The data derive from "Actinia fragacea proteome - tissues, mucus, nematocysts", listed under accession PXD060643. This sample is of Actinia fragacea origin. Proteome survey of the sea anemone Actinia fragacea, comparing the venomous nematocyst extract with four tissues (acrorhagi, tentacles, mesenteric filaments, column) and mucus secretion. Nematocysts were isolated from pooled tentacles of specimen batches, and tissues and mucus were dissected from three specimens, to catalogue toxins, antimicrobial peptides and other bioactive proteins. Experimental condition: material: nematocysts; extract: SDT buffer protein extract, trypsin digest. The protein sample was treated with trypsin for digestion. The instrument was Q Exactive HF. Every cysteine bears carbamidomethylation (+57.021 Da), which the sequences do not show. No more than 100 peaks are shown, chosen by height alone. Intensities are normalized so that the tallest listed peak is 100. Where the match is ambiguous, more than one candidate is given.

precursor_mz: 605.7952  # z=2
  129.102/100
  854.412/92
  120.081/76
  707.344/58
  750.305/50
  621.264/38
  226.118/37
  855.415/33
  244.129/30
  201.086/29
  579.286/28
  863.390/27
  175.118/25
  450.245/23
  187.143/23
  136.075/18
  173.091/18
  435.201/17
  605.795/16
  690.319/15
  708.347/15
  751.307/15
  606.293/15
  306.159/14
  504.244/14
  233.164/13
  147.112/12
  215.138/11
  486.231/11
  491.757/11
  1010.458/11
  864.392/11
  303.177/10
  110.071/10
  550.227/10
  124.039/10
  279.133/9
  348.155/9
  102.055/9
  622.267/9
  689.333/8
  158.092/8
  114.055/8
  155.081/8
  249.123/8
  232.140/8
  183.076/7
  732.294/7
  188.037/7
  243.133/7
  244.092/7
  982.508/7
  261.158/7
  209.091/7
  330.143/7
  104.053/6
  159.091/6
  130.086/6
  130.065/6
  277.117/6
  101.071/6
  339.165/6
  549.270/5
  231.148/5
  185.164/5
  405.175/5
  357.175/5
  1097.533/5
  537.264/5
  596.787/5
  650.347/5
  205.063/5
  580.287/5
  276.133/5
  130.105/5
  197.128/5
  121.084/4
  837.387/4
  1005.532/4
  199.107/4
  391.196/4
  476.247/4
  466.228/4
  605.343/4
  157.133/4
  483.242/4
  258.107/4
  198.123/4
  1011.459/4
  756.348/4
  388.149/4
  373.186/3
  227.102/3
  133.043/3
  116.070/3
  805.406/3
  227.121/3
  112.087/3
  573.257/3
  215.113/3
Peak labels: 175.118 is y1 | 232.140 is y2 | 303.177 is y3 | 450.245 is y4 | 579.286 is y5 | 707.344 is y6 | 854.412 is y7 | 982.508 is y8 | 491.757 is y8²⁺ | 1097.533 is y9 | 549.270 is y9²⁺ | 114.055 is b1 | 357.175 is b3 | 504.244 is b4 | 158.092 is y1-NH3 | 215.113 is y2-NH3 | 689.333 is y6-H2O | 690.319 is y6-NH3 | 837.387 is y7-NH3 | 483.242 is y8-NH3²⁺ | 339.165 is b3-H2O | 486.231 is b4-H2O | 201.086 is a2 | 476.247 is a4 | 596.787 is precursor-H2O²⁺ | 605.795 is precursor²⁺ | 276.133 is int FAG | 391.196 is int DKF | 405.175 is int FQE | 101.071 is imm(Q) | 102.055 is imm(E) | 112.087 is imm(R-NH3) | 120.081 is imm(F) | 121.084 is imm(F) 13C | 580.287 is y5 13C | 606.293 is precursor²⁺ 13C | 708.347 is y6 13C | 855.415 is y7 13C
Putative peptide: (+42.01)-ADKFQEFAGR (0.99)
Modified residues: acetylation on the N-terminus | Precursor error: -1.6 ppm | Matched intensity: 46% | Bond coverage: 9 of 9 | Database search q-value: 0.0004 | From protein: Prohibitin (LOC116300145, A0A6P8IE11) | Position in protein: 2-11
Probable co-eluting peptide: EAFLEADEMR (2+, m/z 605.77): 306.159 is y2 | 348.155 is b3 | 435.201 is y3 | 550.227 is y4 | 621.264 is y5 | 750.305 is y6 | 863.390 is y7 | 1010.458 is y8